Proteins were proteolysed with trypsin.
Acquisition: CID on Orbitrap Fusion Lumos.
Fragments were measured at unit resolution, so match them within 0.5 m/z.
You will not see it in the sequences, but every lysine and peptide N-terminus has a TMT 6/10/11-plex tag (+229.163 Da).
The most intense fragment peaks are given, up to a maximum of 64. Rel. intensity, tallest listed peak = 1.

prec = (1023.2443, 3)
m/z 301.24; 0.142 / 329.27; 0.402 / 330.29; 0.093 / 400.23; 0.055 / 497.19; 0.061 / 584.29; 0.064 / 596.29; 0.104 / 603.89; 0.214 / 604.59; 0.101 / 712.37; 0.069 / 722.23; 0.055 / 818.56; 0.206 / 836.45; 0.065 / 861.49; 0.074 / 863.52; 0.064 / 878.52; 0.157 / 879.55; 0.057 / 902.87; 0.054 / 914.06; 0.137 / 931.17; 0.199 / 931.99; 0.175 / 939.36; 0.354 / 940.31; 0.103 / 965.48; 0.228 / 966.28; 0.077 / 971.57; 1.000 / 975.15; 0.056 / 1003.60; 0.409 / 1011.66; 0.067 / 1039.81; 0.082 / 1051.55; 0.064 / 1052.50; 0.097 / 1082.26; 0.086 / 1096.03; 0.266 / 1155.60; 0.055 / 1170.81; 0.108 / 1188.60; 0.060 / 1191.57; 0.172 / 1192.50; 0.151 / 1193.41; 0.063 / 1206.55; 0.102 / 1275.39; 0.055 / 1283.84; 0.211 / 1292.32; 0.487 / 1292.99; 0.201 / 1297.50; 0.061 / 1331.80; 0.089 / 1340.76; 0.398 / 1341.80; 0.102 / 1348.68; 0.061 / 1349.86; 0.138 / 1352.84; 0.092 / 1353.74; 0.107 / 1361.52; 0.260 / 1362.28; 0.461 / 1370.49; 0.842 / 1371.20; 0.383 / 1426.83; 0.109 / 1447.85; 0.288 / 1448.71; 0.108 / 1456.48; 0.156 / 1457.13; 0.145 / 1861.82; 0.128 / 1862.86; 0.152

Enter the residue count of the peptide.
Length: 23 residues.

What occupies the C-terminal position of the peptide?
Arginine (R).

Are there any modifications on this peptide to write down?
No, there is none to report.

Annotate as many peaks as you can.
y3 at 400.23, y7 at 878.52, y10 at 1206.55, y10(2+) at 603.89, y14(2+) at 939.36, y15(2+) at 1003.60, y16(2+) at 1052.50, y22(2+) at 1370.49, y22(3+) at 914.06, b1 at 329.27, b3 at 497.19, b4 at 584.29, b5 at 712.37, b7 at 965.48, b9 at 1191.57, b9(2+) at 596.29, b11(2+) at 818.56, b13 at 1861.82, b14(2+) at 975.15, b16(2+) at 1096.03, y7-17 at 861.49, y10-18 at 1188.60, a1 at 301.24, y7 iso1 at 879.55, b9 iso1 at 1192.50, b13 iso1 at 1862.86

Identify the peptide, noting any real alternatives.
VPASQPRPESKPESQIPPQRPQR (99%)

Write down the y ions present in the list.
y3, y7, y10, y14, y15, y16 and y22.

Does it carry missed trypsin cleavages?
No.

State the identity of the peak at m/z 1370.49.
m/z 1370.49 is y22(2+): the last 22 residues (PASQPRPESKPESQIPPQRPQR), charge 2+.